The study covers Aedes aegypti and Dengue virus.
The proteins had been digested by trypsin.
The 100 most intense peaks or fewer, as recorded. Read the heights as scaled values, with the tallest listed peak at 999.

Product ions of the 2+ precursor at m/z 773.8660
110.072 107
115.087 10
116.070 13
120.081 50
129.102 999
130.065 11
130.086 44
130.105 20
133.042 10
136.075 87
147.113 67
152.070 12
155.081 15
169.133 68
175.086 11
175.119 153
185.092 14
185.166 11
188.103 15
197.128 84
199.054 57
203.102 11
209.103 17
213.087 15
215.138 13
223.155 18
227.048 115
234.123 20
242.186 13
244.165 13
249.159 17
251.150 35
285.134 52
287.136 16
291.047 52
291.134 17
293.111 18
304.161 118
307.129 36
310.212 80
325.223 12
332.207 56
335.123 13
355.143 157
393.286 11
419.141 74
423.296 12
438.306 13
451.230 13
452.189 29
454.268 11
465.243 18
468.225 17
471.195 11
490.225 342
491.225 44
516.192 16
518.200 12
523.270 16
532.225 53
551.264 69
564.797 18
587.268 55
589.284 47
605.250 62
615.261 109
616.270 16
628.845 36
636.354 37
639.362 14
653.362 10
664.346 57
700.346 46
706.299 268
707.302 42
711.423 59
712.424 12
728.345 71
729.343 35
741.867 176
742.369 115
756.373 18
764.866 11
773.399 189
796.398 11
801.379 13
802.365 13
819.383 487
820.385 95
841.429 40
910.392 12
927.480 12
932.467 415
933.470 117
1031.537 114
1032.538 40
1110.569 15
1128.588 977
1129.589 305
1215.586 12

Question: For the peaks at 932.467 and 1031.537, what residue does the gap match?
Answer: A residue mass of 99.068, that of valine (V), matches the observed gap of 99.070.

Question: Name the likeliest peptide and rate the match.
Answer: C[Pyro-carbamidomethyl]M[Oxidation]KPVILTDGEER
Certainty: 90%

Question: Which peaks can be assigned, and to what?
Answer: 169.13: PV-CO internal, 175.12: y1, 197.13: PV internal, 215.14: LT internal, 227.05: b2-CH4SO, 287.14: y2-NH3, 291.05: b2, 304.16: y2, 310.21: PVI internal, 325.22: KPV internal, 355.14: b3-CH4SO, 419.14: b3, 423.30: PVIL internal, 438.31: KPVI internal, 490.23: y4, 491.23: y4+i, 516.19: b4, 551.26: b5-CH4SO, 564.80: y10(2+), 587.27: a5, 605.25: y5, 615.26: b5, 616.27: b5+i, 628.85: y11(2+), 664.35: b6-CH4SO, 700.35: a6, 706.30: y6, 707.30: y6+i, 728.35: b6, 729.34: b6+i, 741.87: parent-CH4SO(2+), 742.37: parent-CH4SO(2+)+i, 764.87: parent-H2O(2+), 801.38: y7-H2O, 819.38: y7, 820.39: y7+i, 841.43: b7, 932.47: y8, 933.47: y8+i, 1031.54: y9, 1032.54: y9+i, 1110.57: y10-H2O, 1128.59: y10, 1129.59: y10+i